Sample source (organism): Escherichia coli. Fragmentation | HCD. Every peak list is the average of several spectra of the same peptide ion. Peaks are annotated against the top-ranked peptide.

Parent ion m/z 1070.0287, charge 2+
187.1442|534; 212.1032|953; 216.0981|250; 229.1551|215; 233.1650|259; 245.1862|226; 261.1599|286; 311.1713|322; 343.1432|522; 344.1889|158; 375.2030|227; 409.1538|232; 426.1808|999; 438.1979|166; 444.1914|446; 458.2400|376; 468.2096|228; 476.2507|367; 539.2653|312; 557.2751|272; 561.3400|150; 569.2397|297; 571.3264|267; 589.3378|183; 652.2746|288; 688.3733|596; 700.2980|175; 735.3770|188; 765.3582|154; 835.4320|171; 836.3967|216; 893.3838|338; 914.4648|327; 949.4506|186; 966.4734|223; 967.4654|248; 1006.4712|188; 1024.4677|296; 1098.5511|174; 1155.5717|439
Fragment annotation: 212.1032 int(PN); 216.0981 int(NT); 233.1650 a2; 245.1862 y2; 261.1599 b2; 343.1432 int(PNM); 375.2030 b3; 438.1979 int(PEPN); 444.1914 int(PNMT); 458.2400 b4-H2O; 476.2507 b4; 557.2751 int(PNMTI); 561.3400 a5; 569.2397 int(PEPNM); 571.3264 b5-H2O; 589.3378 b5; 688.3733 y6; 735.3770 b6-NH3; 835.4320 b7-H2O; 914.4648 y8; 966.4734 b8-H2O; 967.4654 b8-NH3; 1098.5511 y10; 1155.5717 y11
Possible peptides:
1. FLNTLYTMGPSPEPNMTIL - very strong
Elemental formula: C97H151N21O29S2; Calculated mass: 2138.0428 Da; Intensity explained: 61%; Bond coverage: 9 of 18; Protein: Formate acetyltransferase 1 (pflB, P09373); Order taken from the database: F1-L2, Y6-M8, P10-S11, P12-E13, P14-T17